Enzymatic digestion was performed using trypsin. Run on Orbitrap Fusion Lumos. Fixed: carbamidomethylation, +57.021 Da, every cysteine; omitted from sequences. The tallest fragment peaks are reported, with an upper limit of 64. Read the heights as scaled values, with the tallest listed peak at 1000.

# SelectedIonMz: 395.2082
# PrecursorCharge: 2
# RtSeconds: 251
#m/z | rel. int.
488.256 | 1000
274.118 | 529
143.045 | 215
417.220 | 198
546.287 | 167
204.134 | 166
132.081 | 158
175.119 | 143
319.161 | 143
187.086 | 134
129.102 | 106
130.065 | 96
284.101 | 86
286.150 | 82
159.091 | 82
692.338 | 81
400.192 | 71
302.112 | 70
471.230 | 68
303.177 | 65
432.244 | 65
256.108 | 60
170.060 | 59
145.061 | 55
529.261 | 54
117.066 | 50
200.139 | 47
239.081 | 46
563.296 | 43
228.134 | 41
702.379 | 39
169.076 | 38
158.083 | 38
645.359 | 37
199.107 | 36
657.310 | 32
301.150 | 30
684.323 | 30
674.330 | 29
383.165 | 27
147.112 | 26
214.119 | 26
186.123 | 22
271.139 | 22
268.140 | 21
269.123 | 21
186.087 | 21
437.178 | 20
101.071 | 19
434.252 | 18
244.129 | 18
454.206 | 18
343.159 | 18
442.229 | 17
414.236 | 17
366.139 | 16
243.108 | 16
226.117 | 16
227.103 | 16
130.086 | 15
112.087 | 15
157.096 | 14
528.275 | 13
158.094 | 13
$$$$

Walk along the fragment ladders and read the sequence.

The neutral mass calculated from the precursor m/z 395.2082 and charge 2+ is 788.402 Da.

Beginning at water plus a proton (19.018), read the y ions from the C-terminus:
y1 147.112: +128.094 = K
y2 204.134: +57.022 = G
y3 319.161: +115.027 = D
y4 432.244: +113.083 = L/I
y5 546.287: +114.043 = N
y6 645.359: +99.072 = V
y7 702.379: +57.020 = G
The last y ion falls 87.03 short of MH+, which corresponds to S

Reading the b ions from the N-terminus, with a proton (1.007) as the start:
b2 145.061: +144.054 = perhaps G + S (order unknown)
b3 244.129: +99.068 = V

It matches SGVNLDGK, which is 788.403 Da by calculation. The mass differences alone cannot distinguish L from I.

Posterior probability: 0.99
Matched peaks:
a2 117.07
y1-H2O 129.10
y1-NH3 130.09
b2 145.06
y1 147.11
y2-H2O 186.12
y2 204.13
b3-H2O 226.12
b3 244.13
y3-H2O 301.15
y3 319.16
y4-H2O 414.24
y4 432.24
y5-H2O 528.28
y5-NH3 529.26
y5 546.29
y6 645.36
y7 702.38